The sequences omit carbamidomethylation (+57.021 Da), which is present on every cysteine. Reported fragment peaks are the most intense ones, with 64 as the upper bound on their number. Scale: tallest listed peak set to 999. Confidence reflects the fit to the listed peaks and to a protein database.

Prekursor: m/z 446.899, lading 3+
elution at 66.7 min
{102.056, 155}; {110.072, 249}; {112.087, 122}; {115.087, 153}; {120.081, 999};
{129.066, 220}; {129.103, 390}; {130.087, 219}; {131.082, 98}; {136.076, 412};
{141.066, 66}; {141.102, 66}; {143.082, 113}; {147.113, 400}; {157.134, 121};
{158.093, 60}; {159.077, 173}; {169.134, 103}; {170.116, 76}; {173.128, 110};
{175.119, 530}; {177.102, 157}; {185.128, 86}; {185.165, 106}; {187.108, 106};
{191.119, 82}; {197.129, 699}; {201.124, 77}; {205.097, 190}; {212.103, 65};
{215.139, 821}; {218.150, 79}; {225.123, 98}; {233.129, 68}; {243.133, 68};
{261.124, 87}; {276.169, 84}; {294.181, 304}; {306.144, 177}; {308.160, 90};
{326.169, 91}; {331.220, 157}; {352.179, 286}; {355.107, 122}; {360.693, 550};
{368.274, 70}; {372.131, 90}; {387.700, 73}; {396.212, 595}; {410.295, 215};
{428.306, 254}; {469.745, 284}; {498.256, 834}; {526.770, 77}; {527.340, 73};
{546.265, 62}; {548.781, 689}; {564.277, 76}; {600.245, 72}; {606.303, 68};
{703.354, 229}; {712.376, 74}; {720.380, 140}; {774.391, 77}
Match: EITGFAPYERR - very high
Calculated mass: 1337.6728 Da
Intensity explained: 62%
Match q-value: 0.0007
Neutral mass: 1337.675 Da
Labelled peaks: 120.081 (imm F), 498.256 (y8++), 215.139 (a2), 548.781 (y9++), 396.212 (y6++), 360.693 (y5++), 175.119 (y1), 136.076 (imm Y), 352.179 (y5-NH3++), 469.745 (y7++), 703.354 (y5-NH3), 205.097 (GF internal), 306.144 (TGF internal), 159.077 (TG internal), 177.102 (GF-CO internal), 331.220 (y2), 102.056 (a1), 720.380 (y5), 112.087 (imm R-NH3), 225.123 (b2-H2O), 131.082 (TG-CO internal), 326.169 (b3-H2O), 261.124 (PY internal), 774.391 (y6-NH3), 387.700 (y6-NH3++), 606.303 (y4-NH3), 233.129 (PY-CO internal), 243.133 (b2), 141.066 (TG-H2O internal), 546.265 (PYER internal), 158.093 (y1-NH3)

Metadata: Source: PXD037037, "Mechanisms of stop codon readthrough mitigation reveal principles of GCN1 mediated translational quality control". Species listed for the study: Caenorhabditis elegans and Homo sapiens. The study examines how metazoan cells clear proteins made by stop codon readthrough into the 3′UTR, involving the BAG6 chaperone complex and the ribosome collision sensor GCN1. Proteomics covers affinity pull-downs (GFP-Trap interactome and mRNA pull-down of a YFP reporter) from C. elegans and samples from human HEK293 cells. Enzyme used for proteolysis: trypsin. Instrument = Q Exactive HF; fragmentation = HCD.